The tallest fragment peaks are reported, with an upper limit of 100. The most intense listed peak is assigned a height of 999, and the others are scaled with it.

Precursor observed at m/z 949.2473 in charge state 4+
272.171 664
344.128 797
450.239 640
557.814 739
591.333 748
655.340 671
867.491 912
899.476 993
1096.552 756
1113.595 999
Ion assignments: y2+ at 272.171 | y5+ at 655.340 | y7+ at 867.491 | b8+ at 899.476 | b8++ at 450.239 | b10+ at 1113.595 | y5-CH4SO+ at 591.333 | int. PDM at 344.128
Possible sequences: {"TLAKVEQELTPDMLQEWLDELTETLLVVHM[+15.9949]PR": 0.60, "something else": 0.40}
Neutral mass: 3792.960 Da

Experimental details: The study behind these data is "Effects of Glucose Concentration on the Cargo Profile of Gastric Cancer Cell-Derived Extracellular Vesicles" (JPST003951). Sampled organism(s): Mus musculus. Sample details: strain: GAN-KP gastric cancer cells; material: extracellular vesicles from conditioned medium. Proteolysis was carried out with trypsin. The measurements were made on Q Exactive.